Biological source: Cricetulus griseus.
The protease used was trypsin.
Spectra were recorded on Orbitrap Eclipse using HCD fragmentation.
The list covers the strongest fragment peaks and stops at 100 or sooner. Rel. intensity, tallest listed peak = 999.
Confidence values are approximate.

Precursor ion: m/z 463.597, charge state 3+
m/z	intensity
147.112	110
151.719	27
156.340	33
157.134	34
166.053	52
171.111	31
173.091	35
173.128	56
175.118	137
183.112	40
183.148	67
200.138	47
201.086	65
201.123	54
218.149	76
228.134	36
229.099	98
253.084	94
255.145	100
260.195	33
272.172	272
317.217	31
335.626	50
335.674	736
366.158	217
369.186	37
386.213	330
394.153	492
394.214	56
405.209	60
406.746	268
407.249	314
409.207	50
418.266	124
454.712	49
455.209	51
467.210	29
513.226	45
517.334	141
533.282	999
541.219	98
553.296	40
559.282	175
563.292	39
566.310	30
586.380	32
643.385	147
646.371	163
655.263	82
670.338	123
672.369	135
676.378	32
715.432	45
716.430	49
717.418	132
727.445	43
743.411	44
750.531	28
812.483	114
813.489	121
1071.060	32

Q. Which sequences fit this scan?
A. KEFPGLAEVTVAK - confident, 99%

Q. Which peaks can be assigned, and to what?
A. 406.75 y8-H2O^2 | 559.28 b5 | 646.37 y6 | 517.33 y5 | 672.37 b6 | 717.42 y7 | 418.27 y4 | 812.48 y8-H2O | 147.11 y1 | 218.15 y2 | 405.21 b3 | 201.12 y2-NH3 | 200.14 y2-H2O | 743.41 b7 | 317.22 y3